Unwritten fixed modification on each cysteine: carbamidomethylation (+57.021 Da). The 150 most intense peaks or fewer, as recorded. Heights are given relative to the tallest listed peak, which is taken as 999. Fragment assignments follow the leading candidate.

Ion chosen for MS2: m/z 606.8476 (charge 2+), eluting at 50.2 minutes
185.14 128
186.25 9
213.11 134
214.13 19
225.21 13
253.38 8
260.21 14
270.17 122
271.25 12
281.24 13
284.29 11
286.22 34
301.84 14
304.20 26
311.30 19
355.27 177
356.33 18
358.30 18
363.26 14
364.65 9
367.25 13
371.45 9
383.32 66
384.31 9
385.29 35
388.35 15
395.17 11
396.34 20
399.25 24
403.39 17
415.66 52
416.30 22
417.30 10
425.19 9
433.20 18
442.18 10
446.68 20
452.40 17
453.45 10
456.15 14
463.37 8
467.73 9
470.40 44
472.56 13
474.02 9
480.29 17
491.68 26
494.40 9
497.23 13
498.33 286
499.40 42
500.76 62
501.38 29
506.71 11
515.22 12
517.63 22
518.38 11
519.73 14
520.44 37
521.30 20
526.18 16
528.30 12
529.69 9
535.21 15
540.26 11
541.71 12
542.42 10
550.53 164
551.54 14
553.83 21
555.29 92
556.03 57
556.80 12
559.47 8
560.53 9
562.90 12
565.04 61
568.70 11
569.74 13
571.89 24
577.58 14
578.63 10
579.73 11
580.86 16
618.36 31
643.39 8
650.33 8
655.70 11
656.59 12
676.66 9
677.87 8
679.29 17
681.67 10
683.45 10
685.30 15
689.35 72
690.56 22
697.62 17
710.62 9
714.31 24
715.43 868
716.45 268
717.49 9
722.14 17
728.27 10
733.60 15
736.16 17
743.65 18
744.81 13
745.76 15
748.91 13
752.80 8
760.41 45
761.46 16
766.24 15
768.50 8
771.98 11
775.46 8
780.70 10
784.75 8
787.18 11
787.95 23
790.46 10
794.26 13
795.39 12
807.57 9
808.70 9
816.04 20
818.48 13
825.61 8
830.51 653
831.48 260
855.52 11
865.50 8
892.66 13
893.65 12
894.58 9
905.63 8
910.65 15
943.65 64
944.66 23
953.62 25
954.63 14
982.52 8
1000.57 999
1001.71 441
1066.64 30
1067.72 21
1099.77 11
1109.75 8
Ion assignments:
  1000.57 y9
  715.43 y6
  830.51 y7
  1001.71 y9+i
  498.33 b5
  716.45 y6+i
  831.48 y7+i
  355.27 a4
  550.53 y10^2
  213.11 b2
  185.14 a2
  270.17 b3
  383.32 b4
  943.65 y8
  500.76 y9^2
  415.66 y7^2
  470.40 a5
  618.36 y5
  1066.64 b10
  953.62 b9
  944.66 y8+i
  1067.72 b10+i
  954.63 b9+i
  384.31 b4+i
Best match: LVGLDPTEQLK 0.99
PTMs: none
Chemical formula: C54H93N13O18
Mass error: +3.7 ppm
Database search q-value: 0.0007
Source protein: phosphopyruvate hydratase (eno02, Q9LEK7)
Location: 79-89
Precursor neutral mass: 1211.681 Da
Order not shown by the fragments: T7-Q9

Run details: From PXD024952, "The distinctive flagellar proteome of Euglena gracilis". The sample derives from Euglena gracilis. The sample: strain: Z1; medium: Hutner's medium; material: flagellar fraction. Digestion enzyme: trypsin. The measurements used LTQ Orbitrap Velos as the mass spectrometer and CID for fragmentation. Expect fragment mass errors of up to 0.5 m/z.